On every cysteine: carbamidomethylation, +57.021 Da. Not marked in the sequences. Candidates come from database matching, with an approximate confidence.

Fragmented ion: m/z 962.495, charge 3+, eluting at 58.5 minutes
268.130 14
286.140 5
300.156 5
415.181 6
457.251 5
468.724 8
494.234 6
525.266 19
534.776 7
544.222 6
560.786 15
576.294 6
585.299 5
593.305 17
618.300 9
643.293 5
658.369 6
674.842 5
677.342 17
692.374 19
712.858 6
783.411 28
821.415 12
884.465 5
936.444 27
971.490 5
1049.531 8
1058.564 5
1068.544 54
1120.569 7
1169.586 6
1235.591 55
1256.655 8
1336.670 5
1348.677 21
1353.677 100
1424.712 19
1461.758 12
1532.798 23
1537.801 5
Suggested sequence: HGADIVVEDLADLLAPSTPSTPSAAGRGPA (confident)
Molecular formula: C124H201N35O44
Matched intensity: 94%
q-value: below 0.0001
Protein: Beta-phosphoglucomutase (pgcM, Q0RBC9)
Protein positions: 233-262
Precursor neutral mass: 2884.463 Da
Order taken from the database: H1-I5, P16-S17, P22-A25, G26-A30
Assignments: [(268.130, "PST-H2O internal"), (286.140, "PST internal"), (300.156, "ADI internal"), (415.181, "DLAD internal"), (457.251, "y(5)"), (468.724, "b(9)++"), (494.234, "b(5)"), (525.266, "b(10)++"), (534.776, "y(12)++"), (560.786, "b(11)++"), (576.294, "y(13)-H2O++"), (585.299, "y(13)++"), (593.305, "b(6)"), (618.300, "b(12)++"), (674.842, "b(13)++"), (677.342, "y(15)++"), (692.374, "b(7)"), (712.858, "y(16)++"), (783.411, "y(9)"), (821.415, "b(8)"), (884.465, "y(10)"), (936.444, "b(9)"), (971.490, "y(11)"), (1049.531, "b(10)"), (1068.544, "y(12)"), (1120.569, "b(11)"), (1169.586, "y(13)"), (1235.591, "b(12)"), (1348.677, "b(13)"), (1353.677, "y(15)"), (1424.712, "y(16)"), (1461.758, "b(14)"), (1532.798, "b(15)"), (1537.801, "y(17)")]

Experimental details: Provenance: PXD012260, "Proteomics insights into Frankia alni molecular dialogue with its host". Origin (species): Frankia alni ACN14a. Conditions of this sample: strain: ACN14a. Proteolysis was carried out with trypsin. Data acquired on Q Exactive.